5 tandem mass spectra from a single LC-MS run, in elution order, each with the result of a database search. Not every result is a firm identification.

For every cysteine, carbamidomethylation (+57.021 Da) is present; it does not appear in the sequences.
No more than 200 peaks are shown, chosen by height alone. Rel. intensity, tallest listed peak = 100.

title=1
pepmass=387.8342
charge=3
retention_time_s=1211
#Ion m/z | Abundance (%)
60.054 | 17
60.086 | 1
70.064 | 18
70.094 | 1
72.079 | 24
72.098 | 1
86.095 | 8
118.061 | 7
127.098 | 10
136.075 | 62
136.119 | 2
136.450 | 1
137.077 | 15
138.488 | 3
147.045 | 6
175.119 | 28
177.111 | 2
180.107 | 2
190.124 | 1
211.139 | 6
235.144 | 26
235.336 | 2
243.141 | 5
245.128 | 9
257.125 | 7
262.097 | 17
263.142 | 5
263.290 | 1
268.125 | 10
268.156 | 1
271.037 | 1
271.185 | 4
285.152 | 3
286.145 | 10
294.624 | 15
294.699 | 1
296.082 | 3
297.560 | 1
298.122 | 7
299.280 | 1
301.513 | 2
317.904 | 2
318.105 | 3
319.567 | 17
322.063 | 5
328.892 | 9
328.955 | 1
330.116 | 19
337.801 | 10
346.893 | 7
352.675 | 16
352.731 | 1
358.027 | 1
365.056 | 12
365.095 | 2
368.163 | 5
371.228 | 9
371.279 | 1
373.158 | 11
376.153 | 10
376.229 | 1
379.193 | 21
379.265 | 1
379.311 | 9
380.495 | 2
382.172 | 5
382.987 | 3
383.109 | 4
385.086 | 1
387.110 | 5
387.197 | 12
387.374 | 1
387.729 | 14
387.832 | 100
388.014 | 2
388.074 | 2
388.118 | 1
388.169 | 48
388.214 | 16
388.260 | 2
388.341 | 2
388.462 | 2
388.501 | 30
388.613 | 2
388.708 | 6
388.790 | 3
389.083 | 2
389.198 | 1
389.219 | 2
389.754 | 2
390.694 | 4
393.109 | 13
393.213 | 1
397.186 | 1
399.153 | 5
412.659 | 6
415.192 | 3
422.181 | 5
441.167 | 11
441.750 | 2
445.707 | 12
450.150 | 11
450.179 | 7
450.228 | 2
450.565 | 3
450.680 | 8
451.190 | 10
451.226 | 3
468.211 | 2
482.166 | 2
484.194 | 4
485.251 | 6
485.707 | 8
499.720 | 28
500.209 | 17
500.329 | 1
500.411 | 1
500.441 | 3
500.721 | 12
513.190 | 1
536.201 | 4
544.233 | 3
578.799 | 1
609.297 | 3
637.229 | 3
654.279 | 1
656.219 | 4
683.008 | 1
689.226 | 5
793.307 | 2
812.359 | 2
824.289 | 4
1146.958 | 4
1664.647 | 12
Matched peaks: -
First choice: not identified
Precursor neutral mass: 1160.481 Da

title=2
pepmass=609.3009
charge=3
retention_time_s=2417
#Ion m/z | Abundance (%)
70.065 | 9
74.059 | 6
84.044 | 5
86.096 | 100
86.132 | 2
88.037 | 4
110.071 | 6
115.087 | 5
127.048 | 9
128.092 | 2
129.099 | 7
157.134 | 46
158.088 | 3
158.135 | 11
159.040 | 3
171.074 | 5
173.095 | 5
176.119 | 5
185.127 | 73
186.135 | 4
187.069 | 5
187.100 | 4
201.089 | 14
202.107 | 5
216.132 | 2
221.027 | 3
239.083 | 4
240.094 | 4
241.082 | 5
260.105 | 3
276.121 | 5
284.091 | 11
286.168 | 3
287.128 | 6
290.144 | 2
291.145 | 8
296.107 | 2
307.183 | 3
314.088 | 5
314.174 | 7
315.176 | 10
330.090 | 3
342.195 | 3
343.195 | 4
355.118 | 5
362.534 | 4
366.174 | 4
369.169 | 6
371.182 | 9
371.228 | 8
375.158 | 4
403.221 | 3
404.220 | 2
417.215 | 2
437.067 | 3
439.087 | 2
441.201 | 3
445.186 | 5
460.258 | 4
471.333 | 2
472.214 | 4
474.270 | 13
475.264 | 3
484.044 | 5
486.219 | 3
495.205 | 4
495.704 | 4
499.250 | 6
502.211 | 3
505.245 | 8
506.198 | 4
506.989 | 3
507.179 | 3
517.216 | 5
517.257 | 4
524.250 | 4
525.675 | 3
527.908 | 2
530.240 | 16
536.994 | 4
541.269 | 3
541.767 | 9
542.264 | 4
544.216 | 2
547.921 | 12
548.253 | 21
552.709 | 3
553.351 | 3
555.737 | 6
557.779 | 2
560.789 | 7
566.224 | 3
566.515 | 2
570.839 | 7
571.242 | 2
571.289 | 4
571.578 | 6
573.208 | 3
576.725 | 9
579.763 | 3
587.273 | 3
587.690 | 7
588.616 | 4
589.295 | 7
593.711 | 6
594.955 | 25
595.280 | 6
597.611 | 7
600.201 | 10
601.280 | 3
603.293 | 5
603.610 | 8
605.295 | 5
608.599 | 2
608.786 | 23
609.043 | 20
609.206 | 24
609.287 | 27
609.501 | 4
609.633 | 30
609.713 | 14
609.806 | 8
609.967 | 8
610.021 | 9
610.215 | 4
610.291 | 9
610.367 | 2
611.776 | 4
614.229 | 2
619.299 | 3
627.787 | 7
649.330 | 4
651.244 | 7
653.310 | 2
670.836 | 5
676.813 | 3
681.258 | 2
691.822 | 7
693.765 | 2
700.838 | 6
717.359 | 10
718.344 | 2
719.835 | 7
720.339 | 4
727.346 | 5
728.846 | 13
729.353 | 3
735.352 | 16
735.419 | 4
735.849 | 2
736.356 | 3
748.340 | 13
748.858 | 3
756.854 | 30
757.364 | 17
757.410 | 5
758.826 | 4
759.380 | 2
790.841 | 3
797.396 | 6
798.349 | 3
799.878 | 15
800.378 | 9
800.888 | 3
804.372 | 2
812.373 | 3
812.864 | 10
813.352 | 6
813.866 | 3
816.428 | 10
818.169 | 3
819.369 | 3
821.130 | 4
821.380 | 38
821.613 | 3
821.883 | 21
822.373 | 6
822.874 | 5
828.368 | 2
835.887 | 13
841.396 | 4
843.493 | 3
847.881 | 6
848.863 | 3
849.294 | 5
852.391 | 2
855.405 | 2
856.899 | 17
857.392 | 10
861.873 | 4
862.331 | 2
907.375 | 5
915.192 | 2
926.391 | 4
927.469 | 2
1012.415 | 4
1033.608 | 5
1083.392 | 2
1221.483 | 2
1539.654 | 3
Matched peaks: [(290.144, "y2 +DR"), (474.270, "y4 +AL"), (589.295, "y5 +D"), (717.359, "y6 +Q"), (816.428, "y7 +V"), (541.767, "y9++ +EH"), (670.836, "y11++ +SK(+43.01)"), (756.854, "y13++ +GD"), (821.380, "y14++ +E"), (547.921, "y14+++"), (856.899, "y15++ +A"), (185.127, "b2 +LA"), (314.174, "b3 +E"), (486.219, "b5 +GD"), (619.299, "b11++"), (676.813, "b12++ +D"), (571.289, "y5-H2O"), (719.835, "y12-NH3++"), (748.340, "y13-NH3++"), (812.373, "y14-H2O++"), (812.864, "y14-NH3++"), (847.881, "y15-H2O++"), (157.134, "a2"), (603.293, "precursor-H2O+++"), (603.610, "precursor-NH3+++"), (201.089, "internal AE"), (84.044, "imm E-H2O"), (86.096, "imm L/I"), (110.071, "imm H"), (158.135, "a2 13C"), (542.264, "y9++ 13C"), (548.253, "y14+++ 13C"), (720.339, "y12-NH3++ 13C"), (821.883, "y14++ 13C")]
First choice: LAEGDSK(+43.01)EHVQDALDR
Conf.: strong
Precursor neutral mass: 1824.881 Da

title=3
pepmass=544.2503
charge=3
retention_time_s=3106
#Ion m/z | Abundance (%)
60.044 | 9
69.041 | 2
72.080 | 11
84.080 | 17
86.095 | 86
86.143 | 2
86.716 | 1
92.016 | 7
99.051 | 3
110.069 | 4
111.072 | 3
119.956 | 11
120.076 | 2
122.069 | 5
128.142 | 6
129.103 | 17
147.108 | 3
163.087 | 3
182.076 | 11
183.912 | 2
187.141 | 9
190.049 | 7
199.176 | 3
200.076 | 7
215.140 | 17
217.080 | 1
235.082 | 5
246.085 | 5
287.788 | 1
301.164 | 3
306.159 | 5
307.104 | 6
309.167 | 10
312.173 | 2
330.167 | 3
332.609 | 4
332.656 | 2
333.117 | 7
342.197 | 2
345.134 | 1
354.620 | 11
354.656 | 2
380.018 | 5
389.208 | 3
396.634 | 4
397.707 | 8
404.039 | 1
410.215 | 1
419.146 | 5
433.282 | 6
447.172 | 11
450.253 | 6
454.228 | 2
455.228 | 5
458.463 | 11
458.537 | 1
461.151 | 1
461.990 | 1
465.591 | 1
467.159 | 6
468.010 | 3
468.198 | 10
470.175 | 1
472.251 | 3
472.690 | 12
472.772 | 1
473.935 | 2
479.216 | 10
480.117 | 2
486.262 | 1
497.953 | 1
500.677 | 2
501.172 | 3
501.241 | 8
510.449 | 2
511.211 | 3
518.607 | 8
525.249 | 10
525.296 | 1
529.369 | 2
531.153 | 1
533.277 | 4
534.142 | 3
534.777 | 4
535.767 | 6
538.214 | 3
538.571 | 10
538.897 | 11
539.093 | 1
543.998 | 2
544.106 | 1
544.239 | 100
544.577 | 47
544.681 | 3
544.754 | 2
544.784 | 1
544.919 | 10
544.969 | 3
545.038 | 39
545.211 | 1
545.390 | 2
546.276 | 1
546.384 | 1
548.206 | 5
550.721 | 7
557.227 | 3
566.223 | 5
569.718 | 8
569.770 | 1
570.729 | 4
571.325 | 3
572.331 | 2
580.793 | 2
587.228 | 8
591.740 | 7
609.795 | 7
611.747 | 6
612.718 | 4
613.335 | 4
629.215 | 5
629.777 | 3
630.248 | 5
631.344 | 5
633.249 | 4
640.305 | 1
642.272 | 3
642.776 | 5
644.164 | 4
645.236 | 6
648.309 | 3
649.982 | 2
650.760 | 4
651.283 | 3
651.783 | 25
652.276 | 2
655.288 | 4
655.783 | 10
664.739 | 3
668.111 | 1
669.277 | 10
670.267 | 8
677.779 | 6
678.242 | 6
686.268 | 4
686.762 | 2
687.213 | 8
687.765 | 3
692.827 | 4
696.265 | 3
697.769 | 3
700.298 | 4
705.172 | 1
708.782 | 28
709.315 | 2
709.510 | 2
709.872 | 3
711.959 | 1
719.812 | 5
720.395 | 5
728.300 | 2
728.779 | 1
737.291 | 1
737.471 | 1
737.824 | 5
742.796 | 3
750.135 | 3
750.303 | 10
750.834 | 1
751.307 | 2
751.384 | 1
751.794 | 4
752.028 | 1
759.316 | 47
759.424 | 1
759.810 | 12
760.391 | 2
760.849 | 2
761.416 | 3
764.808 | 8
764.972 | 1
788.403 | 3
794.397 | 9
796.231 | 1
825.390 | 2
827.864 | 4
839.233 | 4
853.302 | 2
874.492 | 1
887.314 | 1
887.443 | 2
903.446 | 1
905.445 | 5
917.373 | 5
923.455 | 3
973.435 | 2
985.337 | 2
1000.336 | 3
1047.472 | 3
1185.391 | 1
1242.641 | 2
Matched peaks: [(631.344, "y5"), (397.707, "y6++ +Y"), (923.455, "y7 +E"), (651.283, "y11++"), (708.782, "y12++ +D"), (759.316, "y13++ +T"), (215.140, "b2 +IT"), (330.167, "b3 +D"), (669.277, "b12++"), (742.796, "b13++ +F"), (129.103, "y1-H2O"), (613.335, "y5-H2O"), (905.445, "y7-H2O"), (642.272, "y11-H2O++"), (642.776, "y11-NH3++"), (750.303, "y13-H2O++"), (187.141, "a2"), (538.571, "precursor-NH3+++"), (544.239, "precursor+++"), (501.241, "internal YVTH"), (72.080, "imm V"), (84.080, "imm K-NH3"), (86.095, "imm L/I"), (110.069, "imm H"), (544.577, "precursor+++ 13C")]
First choice: ITDGPADEYVTHFK and a potassium ion in place of a proton (+37.956 Da), position not fixed by the fragments
Conf.: strong
Precursor neutral mass: 1629.729 Da

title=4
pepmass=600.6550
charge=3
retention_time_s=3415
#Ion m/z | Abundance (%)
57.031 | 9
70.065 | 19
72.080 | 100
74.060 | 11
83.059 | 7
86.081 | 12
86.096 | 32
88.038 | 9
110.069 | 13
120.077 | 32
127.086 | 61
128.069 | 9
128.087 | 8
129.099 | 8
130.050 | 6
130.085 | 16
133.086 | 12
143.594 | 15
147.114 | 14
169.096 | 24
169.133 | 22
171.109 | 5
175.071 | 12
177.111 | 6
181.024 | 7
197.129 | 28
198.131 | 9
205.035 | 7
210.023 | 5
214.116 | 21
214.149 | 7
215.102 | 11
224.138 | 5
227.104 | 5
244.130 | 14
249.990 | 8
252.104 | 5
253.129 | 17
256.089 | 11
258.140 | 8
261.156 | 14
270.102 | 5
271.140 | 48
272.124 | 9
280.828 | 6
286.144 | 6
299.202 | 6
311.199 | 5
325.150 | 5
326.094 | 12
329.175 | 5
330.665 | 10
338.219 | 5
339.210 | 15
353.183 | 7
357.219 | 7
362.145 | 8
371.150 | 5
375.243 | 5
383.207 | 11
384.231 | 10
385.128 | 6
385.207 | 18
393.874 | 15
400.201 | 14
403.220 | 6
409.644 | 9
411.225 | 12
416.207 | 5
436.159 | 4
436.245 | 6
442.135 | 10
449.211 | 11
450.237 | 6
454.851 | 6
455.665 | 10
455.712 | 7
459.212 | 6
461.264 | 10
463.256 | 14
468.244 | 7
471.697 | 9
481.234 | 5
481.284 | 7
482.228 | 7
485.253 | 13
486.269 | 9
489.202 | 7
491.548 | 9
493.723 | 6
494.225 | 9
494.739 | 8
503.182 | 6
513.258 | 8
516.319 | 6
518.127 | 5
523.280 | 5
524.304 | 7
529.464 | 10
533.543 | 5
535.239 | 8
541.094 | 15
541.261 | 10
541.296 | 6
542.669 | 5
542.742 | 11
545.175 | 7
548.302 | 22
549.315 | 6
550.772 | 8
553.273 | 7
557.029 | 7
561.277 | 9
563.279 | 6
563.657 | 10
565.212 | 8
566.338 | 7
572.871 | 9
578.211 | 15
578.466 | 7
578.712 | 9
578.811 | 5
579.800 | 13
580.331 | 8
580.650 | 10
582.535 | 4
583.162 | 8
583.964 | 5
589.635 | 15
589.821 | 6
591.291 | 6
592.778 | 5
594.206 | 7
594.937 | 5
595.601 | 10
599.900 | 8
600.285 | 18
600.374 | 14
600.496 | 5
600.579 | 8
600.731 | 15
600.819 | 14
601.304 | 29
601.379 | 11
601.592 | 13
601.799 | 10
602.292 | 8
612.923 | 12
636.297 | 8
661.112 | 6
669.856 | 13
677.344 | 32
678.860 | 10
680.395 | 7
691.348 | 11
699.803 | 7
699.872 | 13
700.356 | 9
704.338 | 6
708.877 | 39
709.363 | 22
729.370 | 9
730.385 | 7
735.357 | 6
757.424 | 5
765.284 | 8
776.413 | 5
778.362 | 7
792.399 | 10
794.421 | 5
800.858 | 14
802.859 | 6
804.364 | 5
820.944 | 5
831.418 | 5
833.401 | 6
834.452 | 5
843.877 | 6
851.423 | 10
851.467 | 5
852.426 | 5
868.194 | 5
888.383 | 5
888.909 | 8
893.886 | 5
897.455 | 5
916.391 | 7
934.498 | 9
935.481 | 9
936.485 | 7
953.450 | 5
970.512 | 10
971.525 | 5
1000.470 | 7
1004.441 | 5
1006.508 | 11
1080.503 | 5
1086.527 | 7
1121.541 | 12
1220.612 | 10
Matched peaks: [(147.114, "y1 +K"), (74.060, "y1++"), (261.156, "y2 +N"), (461.264, "y4 +SL"), (548.302, "y5 +S"), (677.344, "y6 +E"), (1006.508, "y9 +GTK(+43.01)"), (1121.541, "y10 +D"), (561.277, "y10++"), (1220.612, "y11 +V"), (708.877, "y13++ +PV"), (214.116, "b2 +VN"), (271.140, "b3 +G"), (384.231, "b4 +I"), (481.284, "b5 +P"), (851.467, "b9"), (130.085, "y1-NH3"), (244.130, "y2-NH3"), (357.219, "y3-NH3"), (330.665, "y6-NH3++"), (831.418, "y7-NH3"), (416.207, "y7-NH3++"), (602.292, "y11-NH3++"), (699.872, "y13-H2O++"), (700.356, "y13-NH3++"), (253.129, "b3-H2O"), (934.498, "b10-H2O"), (935.481, "b10-NH3"), (272.124, "internal VDG"), (411.225, "internal PVVD"), (468.244, "internal PVVDG"), (70.065, "imm P"), (72.080, "imm V"), (86.096, "imm L/I"), (88.038, "imm D"), (936.485, "b10-NH3 13C")]
First choice: VNGIPVVDGTK(+43.01)ESSLNK
Conf.: strong
Precursor neutral mass: 1798.943 Da

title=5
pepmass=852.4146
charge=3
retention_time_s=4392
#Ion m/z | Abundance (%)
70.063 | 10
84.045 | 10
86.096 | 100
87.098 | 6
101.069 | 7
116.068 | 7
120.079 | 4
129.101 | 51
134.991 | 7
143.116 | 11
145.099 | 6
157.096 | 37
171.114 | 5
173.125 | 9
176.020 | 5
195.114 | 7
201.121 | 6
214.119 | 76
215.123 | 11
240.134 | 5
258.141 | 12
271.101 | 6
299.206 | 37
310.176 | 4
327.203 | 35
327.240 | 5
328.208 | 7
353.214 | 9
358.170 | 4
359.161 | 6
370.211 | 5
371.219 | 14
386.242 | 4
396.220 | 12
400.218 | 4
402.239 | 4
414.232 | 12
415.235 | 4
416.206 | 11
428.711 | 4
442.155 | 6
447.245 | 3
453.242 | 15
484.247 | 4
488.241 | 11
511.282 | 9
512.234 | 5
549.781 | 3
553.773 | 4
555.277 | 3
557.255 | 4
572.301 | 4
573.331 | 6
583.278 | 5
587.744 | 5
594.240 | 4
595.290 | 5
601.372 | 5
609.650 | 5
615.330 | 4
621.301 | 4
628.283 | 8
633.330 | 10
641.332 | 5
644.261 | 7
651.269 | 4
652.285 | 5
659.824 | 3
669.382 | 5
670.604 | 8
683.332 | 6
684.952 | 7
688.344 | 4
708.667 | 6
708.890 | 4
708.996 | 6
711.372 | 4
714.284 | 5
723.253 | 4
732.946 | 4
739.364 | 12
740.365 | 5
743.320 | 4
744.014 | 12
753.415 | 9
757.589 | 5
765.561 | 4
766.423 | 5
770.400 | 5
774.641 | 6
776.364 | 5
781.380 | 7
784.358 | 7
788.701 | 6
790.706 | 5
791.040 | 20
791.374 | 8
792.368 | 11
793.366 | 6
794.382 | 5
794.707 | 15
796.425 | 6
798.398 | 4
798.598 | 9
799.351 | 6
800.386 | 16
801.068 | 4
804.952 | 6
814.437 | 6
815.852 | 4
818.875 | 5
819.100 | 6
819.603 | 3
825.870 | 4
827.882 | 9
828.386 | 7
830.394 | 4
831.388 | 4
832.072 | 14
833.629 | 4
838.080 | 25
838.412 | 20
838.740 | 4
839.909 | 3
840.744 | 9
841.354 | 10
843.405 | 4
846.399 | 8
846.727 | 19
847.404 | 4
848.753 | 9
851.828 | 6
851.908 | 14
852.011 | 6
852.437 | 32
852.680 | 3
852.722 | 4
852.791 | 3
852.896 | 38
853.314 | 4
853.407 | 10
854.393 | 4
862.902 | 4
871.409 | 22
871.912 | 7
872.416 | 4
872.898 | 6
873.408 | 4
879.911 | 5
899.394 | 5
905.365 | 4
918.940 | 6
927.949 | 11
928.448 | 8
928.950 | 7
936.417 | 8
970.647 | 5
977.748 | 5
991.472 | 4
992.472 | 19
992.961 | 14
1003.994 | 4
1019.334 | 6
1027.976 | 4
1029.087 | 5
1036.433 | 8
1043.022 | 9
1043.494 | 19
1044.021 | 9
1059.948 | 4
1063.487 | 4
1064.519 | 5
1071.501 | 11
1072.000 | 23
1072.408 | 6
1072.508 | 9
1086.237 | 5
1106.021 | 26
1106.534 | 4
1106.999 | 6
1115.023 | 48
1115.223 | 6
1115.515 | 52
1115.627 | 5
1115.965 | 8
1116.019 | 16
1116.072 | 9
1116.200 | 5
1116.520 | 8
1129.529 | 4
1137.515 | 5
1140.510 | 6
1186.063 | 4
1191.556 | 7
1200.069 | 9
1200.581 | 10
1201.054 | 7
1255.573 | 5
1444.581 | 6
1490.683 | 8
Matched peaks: [(739.364, "y6"), (854.393, "y7 +D"), (991.472, "y8 +H"), (1255.573, "y10 +TY"), (628.283, "y10++"), (792.368, "y13++ +QTV"), (827.882, "y14++ +A"), (871.409, "y15++ +S"), (927.949, "y16++ +L"), (992.472, "y17++ +E"), (1071.501, "y19++ +GT"), (1115.023, "y20++ +S"), (781.380, "y21+++ +L"), (1200.069, "y22++ +G"), (800.386, "y22+++"), (157.096, "b1 +(+43.01)-L"), (214.119, "b2 +G"), (327.203, "b3 +L"), (414.232, "b4 +S"), (572.301, "b6 +GT"), (814.437, "b8 +EL"), (1106.021, "b20++"), (818.875, "y14-H2O++"), (862.902, "y15-NH3++"), (918.940, "y16-H2O++"), (1191.556, "y22-NH3++"), (396.220, "b4-H2O"), (453.242, "b5-H2O"), (683.332, "b7-H2O"), (796.425, "b8-H2O"), (129.101, "a1"), (299.206, "a3"), (386.242, "a4"), (846.399, "precursor-H2O+++"), (846.727, "precursor-NH3+++"), (171.114, "internal GL"), (400.218, "internal LSAQ"), (70.063, "imm P"), (84.045, "imm E-H2O"), (86.096, "imm L/I"), (87.098, "imm L/I 13C"), (215.123, "b2 13C"), (328.208, "b3 13C"), (415.235, "b4 13C"), (740.365, "y6 13C"), (828.386, "y14++ 13C"), (871.912, "y15++ 13C"), (872.416, "y15++ 13C2"), (928.448, "y16++ 13C"), (928.950, "y16++ 13C2"), (1072.000, "y19++ 13C"), (1072.508, "y19++ 13C2"), (1115.515, "y20++ 13C"), (1116.019, "y20++ 13C2"), (1116.520, "y20++ 13C3"), (1200.581, "y22++ 13C")]
First choice: (+43.01)-LGLSGTELSAQTVTYHDPCHLGR
Conf.: strong
Precursor neutral mass: 2554.222 Da

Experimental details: Derived from Haloferax mediterranei ATCC 33500. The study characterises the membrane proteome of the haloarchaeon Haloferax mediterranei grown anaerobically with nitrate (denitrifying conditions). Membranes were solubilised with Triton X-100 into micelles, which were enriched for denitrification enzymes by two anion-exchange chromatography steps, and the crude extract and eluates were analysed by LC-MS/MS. Recorded for this sample: strain: R-4 (ATCC 33500); material: membrane fraction (detergent micelles); genotype: wild type; treatment: anaerobic with 50 mM nitrate (denitrifying); time: 6 days anaerobic incubation; medium: 20% salt water with 0.5% yeast extract; extract: Triton X-100 solubilised membrane proteins; method: reversed-phase peptide LC, positive ESI QTOF, Auto MS/MS. Enzyme: trypsin. Precursors were fragmented using CID.